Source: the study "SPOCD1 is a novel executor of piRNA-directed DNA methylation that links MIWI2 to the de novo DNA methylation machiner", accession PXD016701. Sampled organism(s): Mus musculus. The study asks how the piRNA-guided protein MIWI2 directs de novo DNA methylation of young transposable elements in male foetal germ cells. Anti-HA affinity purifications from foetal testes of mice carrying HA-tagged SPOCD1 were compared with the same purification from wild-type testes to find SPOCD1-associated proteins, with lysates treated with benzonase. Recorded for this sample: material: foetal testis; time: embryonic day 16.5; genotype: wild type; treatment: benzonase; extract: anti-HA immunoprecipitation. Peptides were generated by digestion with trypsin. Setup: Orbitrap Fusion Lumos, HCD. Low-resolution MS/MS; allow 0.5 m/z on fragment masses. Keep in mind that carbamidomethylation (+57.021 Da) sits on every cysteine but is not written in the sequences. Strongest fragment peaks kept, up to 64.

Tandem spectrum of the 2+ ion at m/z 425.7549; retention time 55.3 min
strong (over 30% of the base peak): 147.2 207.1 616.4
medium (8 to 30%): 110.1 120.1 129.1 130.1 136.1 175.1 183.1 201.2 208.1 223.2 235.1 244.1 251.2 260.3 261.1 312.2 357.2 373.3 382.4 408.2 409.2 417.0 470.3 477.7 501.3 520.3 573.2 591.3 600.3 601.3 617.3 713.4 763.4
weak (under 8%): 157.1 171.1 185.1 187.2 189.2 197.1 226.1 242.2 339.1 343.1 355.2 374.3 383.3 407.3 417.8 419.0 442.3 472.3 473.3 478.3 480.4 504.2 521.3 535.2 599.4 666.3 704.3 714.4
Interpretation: SFDKLLK
Posterior probability: 99%
Explained intensity: 49% | Measured neutral mass: 849.495 Da | Residues the ladder does not order: none
Fragment ions: {"120.1": "imm. F", "129.1": "y1-H2O", "147.2": "y1", "207.1": "a2", "235.1": "b2", "242.2": "y2-H2O", "251.2": "y4^2", "260.3": "y2", "373.3": "y3", "374.3": "y3 M+1", "382.4": "y6^2", "417.0": "prec-H2O^2", "478.3": "b4", "501.3": "y4", "591.3": "b5", "599.4": "y5-NH3", "616.4": "y5", "617.3": "y5 M+1", "704.3": "b6", "763.4": "y6"}